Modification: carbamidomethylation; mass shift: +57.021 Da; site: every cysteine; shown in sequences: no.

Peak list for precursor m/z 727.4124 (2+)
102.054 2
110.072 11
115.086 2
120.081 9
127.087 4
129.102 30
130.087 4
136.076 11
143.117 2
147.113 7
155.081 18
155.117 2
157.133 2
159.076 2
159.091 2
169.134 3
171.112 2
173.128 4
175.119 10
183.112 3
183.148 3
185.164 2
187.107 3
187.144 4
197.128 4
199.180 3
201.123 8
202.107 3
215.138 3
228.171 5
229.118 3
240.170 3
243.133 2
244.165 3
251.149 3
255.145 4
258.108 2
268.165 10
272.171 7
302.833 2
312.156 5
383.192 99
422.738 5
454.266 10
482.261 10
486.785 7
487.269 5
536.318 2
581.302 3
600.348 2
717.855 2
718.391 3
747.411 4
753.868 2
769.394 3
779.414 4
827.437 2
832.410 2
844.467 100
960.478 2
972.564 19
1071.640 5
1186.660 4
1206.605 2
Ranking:
#1 (+26)-AGLDVKPFITNPR, probability 90%
Theoretical neutral mass: 1452.8089 Da
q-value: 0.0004
Source protein: Aspartoacylase (Aspa, Q8R3P0)
Taxon: Mus musculus
Fragment assignments:
175.119,y1
272.171,y2
600.348,y5
747.411,y6
844.467,y7
422.738,y7++
972.564,y8
486.785,y8++
1071.640,y9
536.318,y9++
1186.660,y10
155.081,b2
268.165,b3
383.192,b4
482.261,b5
255.145,y2-NH3
827.437,y7-NH3
127.087,a2
240.170,a3
454.266,a5
143.117,int GL-CO
171.112,int GL
187.144,int IT-CO
197.128,int IT-H2O
201.123,int LD-CO
215.138,int IT
228.171,int VK
229.118,int LD
120.081,immonium F

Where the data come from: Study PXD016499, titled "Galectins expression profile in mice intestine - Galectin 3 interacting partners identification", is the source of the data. The sample material stems from Mus musculus. The study asks whether glycolipid- and galectin-driven (GL-Lect) endocytosis operates in mouse intestinal enterocytes. Galectins in jejunum enterocyte lysates were enriched with lactose beads and identified by MS. His-tagged galectin-3 bound to jejunum (versus PBS alone) was pulled down with Ni-NTA to identify its binding partners. Protein digestion was performed with trypsin. Ion dissociation was performed by HCD.